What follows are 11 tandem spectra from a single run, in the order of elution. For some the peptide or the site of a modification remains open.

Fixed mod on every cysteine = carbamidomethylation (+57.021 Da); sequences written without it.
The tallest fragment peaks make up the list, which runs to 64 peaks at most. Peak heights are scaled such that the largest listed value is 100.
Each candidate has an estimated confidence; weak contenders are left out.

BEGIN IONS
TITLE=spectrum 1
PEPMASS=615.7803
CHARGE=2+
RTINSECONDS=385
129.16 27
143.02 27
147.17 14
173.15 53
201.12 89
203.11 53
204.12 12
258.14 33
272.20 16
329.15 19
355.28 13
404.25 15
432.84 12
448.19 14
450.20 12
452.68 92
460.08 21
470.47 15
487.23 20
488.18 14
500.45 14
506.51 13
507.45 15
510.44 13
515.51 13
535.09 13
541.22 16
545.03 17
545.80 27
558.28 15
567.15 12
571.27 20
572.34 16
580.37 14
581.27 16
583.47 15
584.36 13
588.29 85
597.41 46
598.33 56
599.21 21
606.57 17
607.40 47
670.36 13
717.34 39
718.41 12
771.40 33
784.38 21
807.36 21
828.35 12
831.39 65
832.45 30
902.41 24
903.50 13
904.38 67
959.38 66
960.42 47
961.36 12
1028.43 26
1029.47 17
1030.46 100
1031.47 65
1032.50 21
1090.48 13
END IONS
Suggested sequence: AQ[+0.9840]AGANTRPCPS (almost certain, 98%)
Formula: C48H79N17O19S | Neutral mass: 1229.546 Da | Order taken from the database: T7-R8, P9-C10, P11-S12
Matched peaks: 173.15 = a2 | 201.12 = b2 | 203.11 = y2 | 272.20 = b3 | 329.15 = b4 | 460.08 = y4 | 580.37 = y11^2+ | 717.34 = y6 | 718.41 = y6 isotope | 771.40 = b8 | 831.39 = y7 | 832.45 = y7 isotope | 902.41 = y8 | 903.50 = y8 isotope | 959.38 = y9 | 960.42 = y9 isotope | 1028.43 = b10 | 1029.47 = b10 isotope | 1030.46 = y10 | 1031.47 = y10 isotope

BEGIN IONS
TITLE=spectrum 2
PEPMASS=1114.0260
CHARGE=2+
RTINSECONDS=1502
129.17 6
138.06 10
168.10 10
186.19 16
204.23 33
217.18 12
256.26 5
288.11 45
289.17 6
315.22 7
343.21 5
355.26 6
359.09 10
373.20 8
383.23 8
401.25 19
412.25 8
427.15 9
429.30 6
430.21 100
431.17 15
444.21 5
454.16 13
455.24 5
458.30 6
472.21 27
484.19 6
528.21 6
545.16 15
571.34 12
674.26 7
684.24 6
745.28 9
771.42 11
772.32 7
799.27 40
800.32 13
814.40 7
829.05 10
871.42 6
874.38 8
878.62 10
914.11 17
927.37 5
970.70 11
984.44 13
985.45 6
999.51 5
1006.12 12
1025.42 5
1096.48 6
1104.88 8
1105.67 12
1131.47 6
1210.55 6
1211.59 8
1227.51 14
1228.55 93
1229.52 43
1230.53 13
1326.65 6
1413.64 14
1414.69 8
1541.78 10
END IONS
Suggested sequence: SEALAVDGAGKPGAEEAQ[+0.9840]DPEGK (almost certain, 99%)
Formula: C92H147N25O39 | Neutral mass: 2226.037 Da | Order taken from the database: S1-E2, G8-A9, G13-E15, P20-E21, G22-K23
Matched peaks: 129.17 = y1-H2O | 186.19 = y2-H2O | 204.23 = y2 | 217.18 = b2 | 288.11 = b3 | 315.22 = y3-H2O | 373.20 = a4 | 383.23 = b4-H2O | 401.25 = b4 | 412.25 = y4-H2O | 430.21 = y4 | 431.17 = y4 isotope | 444.21 = a5 | 454.16 = b5-H2O | 472.21 = b5 | 528.21 = y5-NH3 | 545.16 = y5 | 571.34 = b6 | 674.26 = y6 | 745.28 = y7 | 771.42 = y16^2+ | 814.40 = b9 | 829.05 = y17^2+ | 871.42 = b10 | 874.38 = y8 | 878.62 = y18^2+ | 914.11 = y19^2+ | 970.70 = y20^2+ | 999.51 = b11 | 1006.12 = y21^2+ | 1096.48 = b12 | 1131.47 = y11 | 1210.55 = y12-H2O | 1211.59 = y12-NH3 | 1228.55 = y12 | 1229.52 = y12 isotope | 1413.64 = y14 | 1414.69 = y14 isotope | 1541.78 = y16

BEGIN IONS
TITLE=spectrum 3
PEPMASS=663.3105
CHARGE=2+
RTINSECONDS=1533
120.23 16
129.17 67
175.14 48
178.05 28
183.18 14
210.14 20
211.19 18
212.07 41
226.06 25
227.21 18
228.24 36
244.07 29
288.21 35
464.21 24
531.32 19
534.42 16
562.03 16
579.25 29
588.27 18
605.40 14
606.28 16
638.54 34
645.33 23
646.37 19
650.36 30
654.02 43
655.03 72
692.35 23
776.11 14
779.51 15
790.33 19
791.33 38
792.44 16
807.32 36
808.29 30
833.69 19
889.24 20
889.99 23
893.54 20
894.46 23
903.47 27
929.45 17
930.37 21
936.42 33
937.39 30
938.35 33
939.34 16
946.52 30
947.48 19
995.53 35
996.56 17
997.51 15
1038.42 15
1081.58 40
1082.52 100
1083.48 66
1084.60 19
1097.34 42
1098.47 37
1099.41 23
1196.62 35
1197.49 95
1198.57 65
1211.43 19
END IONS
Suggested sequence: KDSGFQ[+0.9840]MNQ[+0.9840]LR (highly likely, 90%); alternatively KDSGFQ[+0.9840]MN[+0.9840]QLR (less likely, 5%)
These differ only in where the modification sits.
Formula: C55H88N16O20S | Neutral mass: 1324.606 Da | Order taken from the database: Q6-M7, N8-Q9
Matched peaks (first sequence): 120.23 = Imm-F | 175.14 = y1 | 226.06 = b2-H2O | 244.07 = b2 | 288.21 = y2 | 531.32 = y4 | 645.33 = y5-NH3 | 654.02 = p-H2O^2+ | 791.33 = y6 | 792.44 = y6 isotope | 938.35 = y7 | 939.34 = y7 isotope | 995.53 = y8 | 996.56 = y8 isotope | 1038.42 = b9 | 1082.52 = y9 | 1083.48 = y9 isotope | 1197.49 = y10 | 1198.57 = y10 isotope

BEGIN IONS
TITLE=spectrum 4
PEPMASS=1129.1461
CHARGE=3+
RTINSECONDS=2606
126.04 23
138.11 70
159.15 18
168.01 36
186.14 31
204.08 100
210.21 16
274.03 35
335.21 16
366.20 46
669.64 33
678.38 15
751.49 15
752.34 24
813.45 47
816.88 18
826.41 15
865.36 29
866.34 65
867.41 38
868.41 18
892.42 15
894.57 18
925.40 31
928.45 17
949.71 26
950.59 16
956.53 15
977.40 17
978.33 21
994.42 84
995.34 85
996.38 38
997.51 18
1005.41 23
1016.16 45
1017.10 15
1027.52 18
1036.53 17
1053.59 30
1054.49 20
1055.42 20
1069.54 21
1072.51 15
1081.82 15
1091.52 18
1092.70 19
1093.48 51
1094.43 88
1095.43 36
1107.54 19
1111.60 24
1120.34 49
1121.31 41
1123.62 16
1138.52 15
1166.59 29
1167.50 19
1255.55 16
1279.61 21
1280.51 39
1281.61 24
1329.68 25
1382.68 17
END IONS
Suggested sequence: LSSQCLHQN[+0.9840]GETLYNSGDTWVQNCQQ[+0.9840]CR (about even, 40%); alternatively LSSQCLHQN[+0.9840]GETLYNSGDTWVQNCQ[+0.9840]QCR (less likely, 25%); alternatively LSSQCLHQN[+0.9840]GETLYNSGDTWVQN[+0.9840]CQQCR (less likely, 10%)
These differ only in where the modification sits.
Neutral mass: 3384.416 Da
Matched peaks (first sequence): 159.15 = Imm-W | 168.01 = y2^2+ | 335.21 = y2 | 752.34 = y5 | 816.88 = b14^2+ | 826.41 = b7 | 866.34 = y6 | 867.41 = y6 isotope | 977.40 = y7-NH3 | 994.42 = y7 | 1069.54 = b9 | 1091.52 = y27^3+ | 1093.48 = y8 | 1255.55 = b11 | 1279.61 = y9 | 1280.51 = y21^2+

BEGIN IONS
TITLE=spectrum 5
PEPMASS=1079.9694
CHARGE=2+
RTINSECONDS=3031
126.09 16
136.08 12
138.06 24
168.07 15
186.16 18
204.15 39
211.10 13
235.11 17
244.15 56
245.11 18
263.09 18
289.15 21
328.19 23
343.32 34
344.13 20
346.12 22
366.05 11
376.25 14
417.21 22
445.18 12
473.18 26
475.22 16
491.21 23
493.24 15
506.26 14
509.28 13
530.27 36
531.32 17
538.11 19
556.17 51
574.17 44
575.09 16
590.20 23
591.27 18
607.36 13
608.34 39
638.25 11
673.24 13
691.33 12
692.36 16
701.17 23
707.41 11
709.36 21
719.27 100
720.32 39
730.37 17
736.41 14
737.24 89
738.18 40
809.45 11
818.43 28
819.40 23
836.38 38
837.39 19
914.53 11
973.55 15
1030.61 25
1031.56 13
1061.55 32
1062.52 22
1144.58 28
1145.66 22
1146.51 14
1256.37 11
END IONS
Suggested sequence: VYCDMNTEN[+0.9840]GGWTVIQNR via the M+1 peak (about even, 40%)
Neutral mass: 2157.924 Da (M+1 peak)
Matched peaks: 136.08 = Imm-Y | 235.11 = a2 | 263.09 = b2 | 289.15 = y2 | 417.21 = y3 | 530.27 = y4 | 531.32 = y4 isotope | 538.11 = b4 | 730.37 = y6 | 973.55 = y8 | 1030.61 = y9 | 1031.56 = y9 isotope

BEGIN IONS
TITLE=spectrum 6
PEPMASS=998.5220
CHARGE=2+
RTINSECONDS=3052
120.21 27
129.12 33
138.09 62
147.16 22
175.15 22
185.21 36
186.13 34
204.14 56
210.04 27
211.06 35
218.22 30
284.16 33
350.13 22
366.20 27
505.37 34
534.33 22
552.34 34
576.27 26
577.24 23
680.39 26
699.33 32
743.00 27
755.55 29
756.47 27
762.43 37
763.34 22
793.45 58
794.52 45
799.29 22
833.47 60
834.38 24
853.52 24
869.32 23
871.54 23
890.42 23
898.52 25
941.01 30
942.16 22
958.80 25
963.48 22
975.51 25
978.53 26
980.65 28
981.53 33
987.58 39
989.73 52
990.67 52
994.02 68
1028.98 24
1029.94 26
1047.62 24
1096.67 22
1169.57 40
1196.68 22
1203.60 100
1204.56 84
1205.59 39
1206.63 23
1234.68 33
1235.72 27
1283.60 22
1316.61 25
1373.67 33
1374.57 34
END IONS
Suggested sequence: LAVTTHGLPCLAWASAQ[+0.9840]AK (highly likely, 95%)
Formula: C89H142N24O26S | Neutral mass: 1995.029 Da | Order taken from the database: L1-A2, T4-H6, P9-L11, S15-Q17
Matched peaks: 129.12 = y1-H2O | 147.16 = y1 | 185.21 = b2 | 218.22 = y2 | 284.16 = b3 | 505.37 = y5 | 576.27 = y6 | 680.39 = b7 | 762.43 = y7 | 763.34 = y7 isotope | 793.45 = b8 | 833.47 = y8 | 834.38 = y8 isotope | 890.42 = b9 or b17^2+ | 989.73 = p-H2O^2+ | 1203.60 = y11 | 1204.56 = y11 isotope | 1234.68 = b12 | 1235.72 = b12 isotope | 1316.61 = y12 | 1373.67 = y13 | 1374.57 = y13 isotope

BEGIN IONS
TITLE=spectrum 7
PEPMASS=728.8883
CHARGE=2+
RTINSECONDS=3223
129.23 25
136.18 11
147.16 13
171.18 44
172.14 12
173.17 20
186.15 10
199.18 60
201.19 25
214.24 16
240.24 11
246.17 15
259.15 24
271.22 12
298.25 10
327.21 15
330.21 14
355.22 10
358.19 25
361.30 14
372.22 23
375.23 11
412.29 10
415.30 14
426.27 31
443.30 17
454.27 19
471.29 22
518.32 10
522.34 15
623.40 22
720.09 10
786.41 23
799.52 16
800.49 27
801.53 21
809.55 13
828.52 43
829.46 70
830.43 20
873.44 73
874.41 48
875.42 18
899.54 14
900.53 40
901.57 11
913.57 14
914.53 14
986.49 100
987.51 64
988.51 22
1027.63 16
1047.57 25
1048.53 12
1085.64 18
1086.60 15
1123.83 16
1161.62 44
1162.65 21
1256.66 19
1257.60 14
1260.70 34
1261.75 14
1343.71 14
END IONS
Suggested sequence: LSGNVLSYTFQ[+0.9840]VK (almost certain, 99%)
Formula: C67H105N15O21 | Neutral mass: 1455.762 Da | Order taken from the database: G3-N4
Matched peaks: 136.18 = Imm-Y | 147.16 = y1 | 173.17 = a2 | 201.19 = b2 | 240.24 = b3-H2O | 246.17 = y2 | 355.22 = b4-NH3 | 358.19 = y3-NH3 | 372.22 = b4 | 375.23 = y3 | 443.30 = a5 | 454.27 = b5-NH3 | 471.29 = b5 | 522.34 = y4 | 623.40 = y5 | 720.09 = p-H2O^2+ | 786.41 = y6 | 873.44 = y7 | 874.41 = y7 isotope | 986.49 = y8 | 987.51 = y8 isotope | 1085.64 = y9 | 1086.60 = y9 isotope | 1256.66 = y11 | 1257.60 = y11 isotope | 1343.71 = y12

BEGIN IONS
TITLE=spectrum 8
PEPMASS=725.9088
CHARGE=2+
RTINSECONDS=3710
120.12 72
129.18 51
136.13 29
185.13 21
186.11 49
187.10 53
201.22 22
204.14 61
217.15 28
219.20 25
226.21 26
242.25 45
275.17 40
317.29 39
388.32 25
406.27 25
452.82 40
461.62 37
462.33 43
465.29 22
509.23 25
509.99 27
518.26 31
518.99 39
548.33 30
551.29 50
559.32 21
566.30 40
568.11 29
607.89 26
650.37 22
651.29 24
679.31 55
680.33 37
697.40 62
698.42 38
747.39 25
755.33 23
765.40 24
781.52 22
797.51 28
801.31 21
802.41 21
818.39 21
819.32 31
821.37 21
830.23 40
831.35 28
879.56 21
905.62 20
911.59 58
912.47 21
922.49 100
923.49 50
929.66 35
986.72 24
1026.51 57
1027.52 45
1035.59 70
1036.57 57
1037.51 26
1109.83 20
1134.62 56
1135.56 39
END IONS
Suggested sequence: TIHLTMPQLVLQG (almost certain, 99%)
Formula: C65H111N17O18S | Neutral mass: 1449.803 Da | Order taken from the database: T1-L4, P7-Q8, Q12-G13
Matched peaks: 186.11 = y2-H2O | 187.10 = a2 | 204.14 = y2 | 317.29 = y3 | 465.29 = b4 | 548.33 = b5-H2O | 566.30 = b5 | 697.40 = b6 | 922.49 = b8 | 923.49 = b8 isotope | 1035.59 = b9 | 1036.57 = b9 isotope | 1134.62 = b10 | 1135.56 = b10 isotope

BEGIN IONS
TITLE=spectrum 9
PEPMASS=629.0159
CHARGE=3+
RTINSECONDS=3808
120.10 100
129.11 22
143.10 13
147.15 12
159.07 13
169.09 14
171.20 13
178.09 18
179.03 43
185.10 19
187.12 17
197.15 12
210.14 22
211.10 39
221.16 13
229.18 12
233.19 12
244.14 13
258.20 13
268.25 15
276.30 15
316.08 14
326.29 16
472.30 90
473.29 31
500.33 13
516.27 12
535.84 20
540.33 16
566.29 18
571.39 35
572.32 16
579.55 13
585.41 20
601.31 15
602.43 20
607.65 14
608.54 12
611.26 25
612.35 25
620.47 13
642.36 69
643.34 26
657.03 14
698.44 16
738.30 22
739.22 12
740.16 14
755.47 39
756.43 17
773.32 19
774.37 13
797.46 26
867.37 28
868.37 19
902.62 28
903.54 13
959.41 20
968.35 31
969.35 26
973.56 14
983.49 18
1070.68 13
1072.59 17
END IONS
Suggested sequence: VSVQ[+0.9840]LEASPAFLAVPVEK (highly likely, 90%)
Formula: C87H141N19O27 | Neutral mass: 1884.026 Da | Order taken from the database: V1-S2, V3-A7, P15-V16
Matched peaks: 120.10 = Imm-F | 129.11 = y1-H2O | 147.15 = y1 | 159.07 = a2 | 169.09 = b2-H2O | 187.12 = b2 | 258.20 = a3 or y2-H2O | 276.30 = y2 | 472.30 = y4 | 473.29 = y4 isotope | 500.33 = a5 | 535.84 = y10^2+ | 571.39 = y5 | 572.32 = y5 isotope | 579.55 = y11^2+ | 642.36 = y6 | 643.34 = y6 isotope | 698.44 = b14-H2O^2+ | 755.47 = y7 | 756.43 = y7 isotope | 797.46 = b8-H2O | 902.62 = y8 | 903.54 = y8 isotope | 973.56 = y9 | 983.49 = b10 | 1070.68 = y10

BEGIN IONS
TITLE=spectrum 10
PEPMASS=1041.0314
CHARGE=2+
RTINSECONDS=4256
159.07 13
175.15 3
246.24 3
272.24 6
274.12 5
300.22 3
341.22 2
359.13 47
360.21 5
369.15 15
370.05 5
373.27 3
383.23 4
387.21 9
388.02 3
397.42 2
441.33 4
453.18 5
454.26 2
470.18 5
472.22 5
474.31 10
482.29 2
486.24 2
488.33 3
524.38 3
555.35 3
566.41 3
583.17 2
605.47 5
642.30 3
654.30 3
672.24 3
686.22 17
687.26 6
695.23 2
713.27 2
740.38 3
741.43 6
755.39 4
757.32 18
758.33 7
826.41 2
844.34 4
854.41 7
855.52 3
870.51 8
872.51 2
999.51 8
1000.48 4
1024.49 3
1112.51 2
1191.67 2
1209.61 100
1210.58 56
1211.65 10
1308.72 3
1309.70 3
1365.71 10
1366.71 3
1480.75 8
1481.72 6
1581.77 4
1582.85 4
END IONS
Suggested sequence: ISWLTN[+0.9840]GVPIEIAPDDPSR (highly likely, 90%)
Formula: C93H145N23O31 | Neutral mass: 2080.048 Da | Order taken from the database: I1-W3, P14-D15, D16-S18
Matched peaks: 159.07 = Imm-W | 175.15 = y1 | 341.22 = y3-H2O | 359.13 = y3 or a3 | 369.15 = b3-H2O | 370.05 = b3-H2O isotope | 387.21 = b3 | 388.02 = b3 isotope | 472.22 = a4 | 474.31 = y4 | 482.29 = b4-H2O | 605.47 = y11^2+ | 686.22 = y6 | 687.26 = y6 isotope | 740.38 = y7-NH3 | 755.39 = b7-H2O | 757.32 = y7 | 758.33 = y7 isotope | 854.41 = b8-H2O | 870.51 = y8 | 872.51 = b8 | 999.51 = y9 | 1000.48 = y9 isotope | 1112.51 = y10 | 1191.67 = y11-H2O | 1209.61 = y11 | 1210.58 = y11 isotope | 1211.65 = b11 | 1308.72 = y12 | 1365.71 = y13 | 1366.71 = y13 isotope | 1480.75 = y14 | 1481.72 = y14 isotope | 1581.77 = y15 | 1582.85 = y15 isotope

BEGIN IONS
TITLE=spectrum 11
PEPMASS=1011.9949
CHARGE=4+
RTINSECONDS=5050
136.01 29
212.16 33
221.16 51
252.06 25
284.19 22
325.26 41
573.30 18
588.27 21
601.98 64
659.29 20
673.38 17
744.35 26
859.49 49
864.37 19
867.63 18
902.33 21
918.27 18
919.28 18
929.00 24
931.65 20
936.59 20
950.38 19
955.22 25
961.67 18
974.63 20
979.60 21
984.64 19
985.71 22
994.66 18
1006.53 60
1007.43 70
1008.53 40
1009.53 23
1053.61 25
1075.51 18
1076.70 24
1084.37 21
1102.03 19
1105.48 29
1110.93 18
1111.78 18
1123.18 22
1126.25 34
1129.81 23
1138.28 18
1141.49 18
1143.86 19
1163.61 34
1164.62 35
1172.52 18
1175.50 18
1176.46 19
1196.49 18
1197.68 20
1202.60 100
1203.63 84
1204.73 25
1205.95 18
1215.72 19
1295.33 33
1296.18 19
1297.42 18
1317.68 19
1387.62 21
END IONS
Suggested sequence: TFPNLYTLATGLYPESHGIVGNSMYDPVFDATFHLR via the M+1 peak (about even, 55%); alternatively TFPNLYTLATGLYPESHGIVGN[+0.9840]SMYDPVFDATFHLR (less likely, 20%)
Either deamidation, or the instrument picked a heavier isotope.
Neutral mass: 4043.950 Da (M+1 peak)
Matched peaks (first sequence): 136.01 = Imm-Y | 221.16 = a2 | 573.30 = b5 | 601.98 = y10^2+ | 659.29 = y11^2+ | 673.38 = y5 | 744.35 = y6 | 859.49 = y7 | 918.27 = y24^3+ | 950.38 = b8 | 1006.53 = y8 | 1007.43 = p-H2O^4+ | 1105.48 = y9 | 1164.62 = b22-H2O^2+ | 1202.60 = y10 | 1203.63 = y10 isotope | 1295.33 = y23^2+ | 1317.68 = y11

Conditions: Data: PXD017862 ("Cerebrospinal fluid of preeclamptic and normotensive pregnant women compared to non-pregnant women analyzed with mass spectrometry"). The sample was prepared from Homo sapiens. The sample: material: cerebrospinal fluid. Cleavage enzyme: trypsin. Mass spectrometer Orbitrap Fusion Lumos, fragmentation HCD. The fragment scans are low resolution (about ±0.5 m/z).